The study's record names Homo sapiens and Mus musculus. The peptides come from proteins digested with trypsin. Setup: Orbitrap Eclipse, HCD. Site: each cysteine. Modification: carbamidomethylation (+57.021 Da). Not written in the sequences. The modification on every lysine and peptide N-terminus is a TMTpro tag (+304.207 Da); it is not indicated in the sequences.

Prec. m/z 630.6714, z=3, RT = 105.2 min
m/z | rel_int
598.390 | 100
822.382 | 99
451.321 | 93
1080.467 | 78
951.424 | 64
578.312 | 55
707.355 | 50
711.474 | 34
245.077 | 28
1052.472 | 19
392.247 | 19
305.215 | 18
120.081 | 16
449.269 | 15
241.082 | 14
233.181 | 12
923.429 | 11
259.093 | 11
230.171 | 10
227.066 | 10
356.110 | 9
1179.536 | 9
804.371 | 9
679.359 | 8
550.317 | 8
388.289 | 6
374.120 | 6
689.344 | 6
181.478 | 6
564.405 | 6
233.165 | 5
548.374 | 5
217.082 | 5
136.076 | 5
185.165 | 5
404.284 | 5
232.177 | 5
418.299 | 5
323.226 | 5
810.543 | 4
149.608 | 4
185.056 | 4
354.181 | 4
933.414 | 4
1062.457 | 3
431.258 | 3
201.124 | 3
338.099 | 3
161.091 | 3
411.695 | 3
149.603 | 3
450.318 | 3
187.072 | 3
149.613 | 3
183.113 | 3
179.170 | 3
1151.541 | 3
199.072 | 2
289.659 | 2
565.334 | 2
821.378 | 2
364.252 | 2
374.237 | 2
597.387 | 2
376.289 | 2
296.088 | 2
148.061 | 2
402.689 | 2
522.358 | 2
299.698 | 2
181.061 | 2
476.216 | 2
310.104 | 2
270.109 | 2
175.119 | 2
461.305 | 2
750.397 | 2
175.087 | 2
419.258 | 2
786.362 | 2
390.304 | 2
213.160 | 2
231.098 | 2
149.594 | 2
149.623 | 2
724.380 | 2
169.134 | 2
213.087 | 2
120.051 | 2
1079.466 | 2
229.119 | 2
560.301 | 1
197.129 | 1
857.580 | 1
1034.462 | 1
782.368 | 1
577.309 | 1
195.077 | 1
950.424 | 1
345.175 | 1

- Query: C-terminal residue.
  Lysine [K].

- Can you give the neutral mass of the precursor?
  By the relation M = (m/z − 1.00728) × 3, M is 1888.992 Da.

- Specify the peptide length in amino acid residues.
  Number of residues: 11.

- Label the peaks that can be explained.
  - y1, 451.321
- y2, 598.390
- y2++, 299.698
- y3, 711.474
- y4, 810.543
- b1, 392.247
- b2, 449.269
- b3, 578.312
- b4, 707.355
- b5, 822.382
- b6, 951.424
- b7, 1080.467
- b8, 1179.536
- b2-H2O, 431.258
- b3-H2O, 560.301
- b4-H2O, 689.344
- b5-H2O, 804.371
- b6-H2O, 933.414
- b7-H2O, 1062.457
- a1, 364.252
- a3, 550.317
- a4, 679.359
- a6, 923.429
- a7, 1052.472
- a8, 1151.541
- int VL-CO, 185.165
- int GE, 187.072
- int EV-CO, 201.124
- int VL, 213.160
- int ED-CO, 217.082
- int ED-H2O, 227.066
- int EV, 229.119
- int EE-CO, 231.098
- int EE-H2O, 241.082
- int ED, 245.077
- int EE, 259.093
- int EED-H2O, 356.110
- int EED, 374.120
- immonium F, 120.081
- cleaved tag, 305.215

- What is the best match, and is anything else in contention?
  {"SGEEDEEVLFK": "99%"}

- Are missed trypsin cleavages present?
  None.

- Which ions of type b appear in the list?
  b1, b2, b3, b4, b5, b6, b7 and b8.

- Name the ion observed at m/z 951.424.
  At m/z 951.424 the ion is b6, which denotes the first 6 residues (SGEEDE), charge 1+.

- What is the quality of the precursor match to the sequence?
  The calculated value is m/z 630.6711, and the resulting error is +0.5 ppm.